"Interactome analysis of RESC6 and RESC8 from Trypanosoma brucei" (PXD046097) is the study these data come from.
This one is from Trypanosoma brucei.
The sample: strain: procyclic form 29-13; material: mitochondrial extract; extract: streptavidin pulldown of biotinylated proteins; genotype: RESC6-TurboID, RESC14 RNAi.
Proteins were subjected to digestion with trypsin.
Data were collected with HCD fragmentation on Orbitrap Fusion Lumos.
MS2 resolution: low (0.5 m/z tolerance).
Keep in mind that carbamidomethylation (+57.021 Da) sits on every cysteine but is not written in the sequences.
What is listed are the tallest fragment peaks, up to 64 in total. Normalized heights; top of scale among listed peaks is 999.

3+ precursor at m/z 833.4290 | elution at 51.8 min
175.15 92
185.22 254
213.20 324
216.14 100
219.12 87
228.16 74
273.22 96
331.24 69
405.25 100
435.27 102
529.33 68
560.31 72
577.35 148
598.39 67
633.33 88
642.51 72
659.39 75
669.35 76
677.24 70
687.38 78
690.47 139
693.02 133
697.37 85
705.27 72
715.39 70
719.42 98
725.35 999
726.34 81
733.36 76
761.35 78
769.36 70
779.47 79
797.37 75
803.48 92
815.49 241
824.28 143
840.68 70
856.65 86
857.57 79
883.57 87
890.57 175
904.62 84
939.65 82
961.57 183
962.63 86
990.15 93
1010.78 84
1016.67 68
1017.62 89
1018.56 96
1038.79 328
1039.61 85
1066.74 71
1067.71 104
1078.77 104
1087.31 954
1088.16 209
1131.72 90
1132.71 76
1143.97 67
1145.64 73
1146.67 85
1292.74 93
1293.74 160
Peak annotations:
175.15  y1
405.25  y3
577.35  y5
690.47  y6
803.48  y7
890.57  y8
961.57  y9
939.65  y17(2+)
1038.79  y19(2+)
693.02  y19(3+)
1087.31  y20(2+)
725.35  y20(3+)
213.20  b2
769.36  b14(2+)
560.31  y5-NH3
185.22  a2
990.15  y18(2+) or b19(2+)
962.63  y9 isotope
Best candidate: VLLPPTLDDDENSKASLIGDTER
Match confidence: high
Molecular formula: C106H176N28O41
Monoisotopic mass: 2497.2548 Da
Backbone bonds with an ion: 11 of 22
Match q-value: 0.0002
Taxon: Trypanosoma brucei
Order taken from the database: V1-L2, P5-T6, L7-K14, G19-D20, T21-E22